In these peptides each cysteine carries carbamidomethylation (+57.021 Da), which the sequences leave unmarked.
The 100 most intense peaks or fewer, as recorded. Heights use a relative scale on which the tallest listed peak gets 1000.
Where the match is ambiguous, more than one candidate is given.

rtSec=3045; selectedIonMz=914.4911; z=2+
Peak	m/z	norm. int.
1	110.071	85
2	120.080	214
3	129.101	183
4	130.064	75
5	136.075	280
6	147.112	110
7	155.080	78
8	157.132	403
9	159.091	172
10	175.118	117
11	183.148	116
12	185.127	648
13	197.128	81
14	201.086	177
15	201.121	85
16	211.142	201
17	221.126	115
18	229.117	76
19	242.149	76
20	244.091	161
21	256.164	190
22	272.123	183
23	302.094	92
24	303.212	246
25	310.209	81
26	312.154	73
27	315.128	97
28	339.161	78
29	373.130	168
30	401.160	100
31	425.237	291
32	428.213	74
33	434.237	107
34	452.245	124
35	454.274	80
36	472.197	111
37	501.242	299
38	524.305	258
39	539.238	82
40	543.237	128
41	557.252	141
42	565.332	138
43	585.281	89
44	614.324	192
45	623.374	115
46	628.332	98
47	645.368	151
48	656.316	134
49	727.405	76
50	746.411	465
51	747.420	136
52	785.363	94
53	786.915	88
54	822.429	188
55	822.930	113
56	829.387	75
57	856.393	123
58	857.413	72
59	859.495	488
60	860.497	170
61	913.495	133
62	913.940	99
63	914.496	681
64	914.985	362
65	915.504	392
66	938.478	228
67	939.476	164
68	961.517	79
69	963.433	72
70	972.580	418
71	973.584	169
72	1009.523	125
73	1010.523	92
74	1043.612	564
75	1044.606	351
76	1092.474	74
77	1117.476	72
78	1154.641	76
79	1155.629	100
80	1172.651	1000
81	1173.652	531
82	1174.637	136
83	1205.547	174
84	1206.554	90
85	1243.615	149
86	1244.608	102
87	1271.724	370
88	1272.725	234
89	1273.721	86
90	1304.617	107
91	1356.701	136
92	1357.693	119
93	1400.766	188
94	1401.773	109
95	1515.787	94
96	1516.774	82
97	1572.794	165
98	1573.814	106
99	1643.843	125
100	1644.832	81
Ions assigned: y1 +K (147.112), y2 +R (303.212), y5 +NID (645.368), y6 +T (746.411), y7 +I (859.495), y8 +L (972.580), y9 +A (1043.612), y10 +E (1172.651), y11 +V (1271.724), y12 +E (1400.766), y13 +D (1515.787), y14²⁺ +G (786.915), y15 +A (1643.843), y15²⁺ (822.429), b2 +LA (185.127), b3 +A (256.164), b5 +GD (428.213), b6 +E (557.252), b7 +V (656.316), b8 +E (785.363), b9 +A (856.393), y1-H2O (129.101), y5-NH3 (628.332), y10-H2O (1154.641), y10-NH3 (1155.629), b6-H2O (539.238), a2 (157.132), EA internal (201.086), EV-CO internal (201.121), EV internal (229.117), AGD internal (244.091), GDE internal (302.094), AAGD internal (315.128), y6 M+1 (747.420), y15²⁺ M+1 (822.930), y7 M+1 (860.497), y8 M+1 (973.584), y10 M+1 (1173.652), y11 M+1 (1272.725), y11 M+2 (1273.721), y12 M+1 (1401.773)
Proposed sequence: LAAGDEVEALITNIDRK
Assignment confidence: firm
Theoretical neutral mass: 1826.9738 Da
Precursor error: -3.4 ppm
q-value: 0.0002
Residues whose order the peaks leave open: L1-A2, N13-D15
Probable second peptide in the scan: AIAEAEAYPGPSLIIAYAPCINHGIK, charge 3, m/z 913.81; its peaks: y4 (454.274), b6 (585.281), y8 (938.478), y9 (1009.523), y11 (1243.615), y12 (1356.701)

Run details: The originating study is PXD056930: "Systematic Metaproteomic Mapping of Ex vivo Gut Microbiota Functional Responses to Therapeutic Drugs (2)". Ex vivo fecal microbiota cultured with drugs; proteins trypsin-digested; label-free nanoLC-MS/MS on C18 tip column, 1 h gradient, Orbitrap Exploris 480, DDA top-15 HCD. Sample details: organism: human gut metagenome; material: feces (ex vivo cultured gut microbiota). Proteolysis: trypsin. Recorded with HCD fragmentation (instrument: Orbitrap Exploris 480).